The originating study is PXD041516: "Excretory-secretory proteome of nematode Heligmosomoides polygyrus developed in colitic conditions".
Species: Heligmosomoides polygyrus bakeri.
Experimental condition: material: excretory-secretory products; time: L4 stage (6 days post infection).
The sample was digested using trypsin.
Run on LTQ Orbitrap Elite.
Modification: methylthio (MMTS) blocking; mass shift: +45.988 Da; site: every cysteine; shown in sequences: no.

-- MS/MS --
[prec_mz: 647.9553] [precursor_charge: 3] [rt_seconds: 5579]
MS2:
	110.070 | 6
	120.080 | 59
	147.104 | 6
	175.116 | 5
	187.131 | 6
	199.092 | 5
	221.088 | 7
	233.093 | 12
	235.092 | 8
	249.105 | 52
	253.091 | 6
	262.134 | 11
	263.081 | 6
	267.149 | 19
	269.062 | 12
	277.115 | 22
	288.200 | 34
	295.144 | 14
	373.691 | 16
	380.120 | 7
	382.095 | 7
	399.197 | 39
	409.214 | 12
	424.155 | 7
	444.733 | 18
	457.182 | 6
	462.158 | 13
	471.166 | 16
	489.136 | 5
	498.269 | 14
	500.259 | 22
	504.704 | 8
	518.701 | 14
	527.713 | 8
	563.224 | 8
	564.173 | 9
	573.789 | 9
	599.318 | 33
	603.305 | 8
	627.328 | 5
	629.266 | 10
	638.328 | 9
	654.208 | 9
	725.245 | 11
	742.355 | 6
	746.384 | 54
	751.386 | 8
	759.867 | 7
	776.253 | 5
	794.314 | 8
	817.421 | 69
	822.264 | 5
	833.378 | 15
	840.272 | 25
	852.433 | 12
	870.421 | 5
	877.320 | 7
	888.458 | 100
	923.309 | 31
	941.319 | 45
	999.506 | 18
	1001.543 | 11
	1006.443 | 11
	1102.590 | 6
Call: FEM[Oxidation]DDADTIAAFTVHDK
Estimated confidence: firm
Theoretical neutral mass: 1940.8462 Da | Intensity explained: 58% | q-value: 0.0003 | From protein: Oncosphere protein (HPBE_LOCUS290, A0A183F2E3) | Protein positions: 52-68 | Protein's organism: Heligmosomoides polygyrus | Precursor neutral mass: 1940.844 Da
Explained peaks: 110.070: Imm-H, 120.080: Imm-F, 253.091: int(HD), 277.115: b2, 373.691: y6++, 399.197: y3, 409.214: y7++, 424.155: b3, 444.733: y8++, 498.269: y4, 599.318: y5, 654.208: b5, 725.245: b6, 746.384: y6, 817.421: y7, 822.264: b7-H2O, 833.378: y15++, 840.272: b7, 877.320: b8-CH4SO, 888.458: y8, 923.309: b8-H2O, 941.319: b8, 1001.543: y9, 1102.590: y10